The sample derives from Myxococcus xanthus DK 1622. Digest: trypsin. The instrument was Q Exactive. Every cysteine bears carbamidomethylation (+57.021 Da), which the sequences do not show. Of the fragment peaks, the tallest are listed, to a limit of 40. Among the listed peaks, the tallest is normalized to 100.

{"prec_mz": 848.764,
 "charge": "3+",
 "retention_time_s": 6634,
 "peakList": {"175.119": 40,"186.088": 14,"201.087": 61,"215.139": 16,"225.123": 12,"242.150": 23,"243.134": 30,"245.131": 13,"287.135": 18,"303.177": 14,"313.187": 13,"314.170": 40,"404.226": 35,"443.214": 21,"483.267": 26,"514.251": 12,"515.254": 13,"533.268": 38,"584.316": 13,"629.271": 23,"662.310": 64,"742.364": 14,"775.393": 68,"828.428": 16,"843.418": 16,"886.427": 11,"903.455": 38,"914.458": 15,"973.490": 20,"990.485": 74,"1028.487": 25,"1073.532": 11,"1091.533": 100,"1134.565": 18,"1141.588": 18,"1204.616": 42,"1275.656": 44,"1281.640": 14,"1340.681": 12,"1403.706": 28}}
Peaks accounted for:
| m/z | ion |
|---|---|
| 175.119 | y(1) |
| 186.088 | internal GQ |
| 201.087 | b(2) |
| 215.139 | internal LT |
| 225.123 | internal EL-H2O |
| 242.150 | internal QI |
| 243.134 | internal EL |
| 287.135 | internal TGQ |
| 303.177 | y(2) |
| 313.187 | internal IQA |
| 314.170 | b(3) |
| 404.226 | y(3) |
| 443.214 | b(4) |
| 514.251 | b(5) |
| 515.254 | y(4)-H2O |
| 533.268 | y(4) |
| 629.271 | b(6) |
| 662.310 | y(5) |
| 742.364 | b(7) |
| 775.393 | y(6) |
| 843.418 | b(8) |
| 886.427 | y(7)-NH3 |
| 903.455 | y(7) |
| 990.485 | y(8) |
| 1028.487 | b(10) |
| 1073.532 | y(9)-H2O |
| 1091.533 | y(9) |
| 1204.616 | y(10) |
| 1275.656 | y(11) |
| 1340.681 | b(13) |
| 1403.706 | y(12) |
Match: AELEADLTGQIQALTSQLEETQR, 99%
Protein: Adventurous-gliding motility protein Z (aglZ, Q1D823); Location: 604-626; Residues whose order the peaks leave open: A1-E2, G9-Q10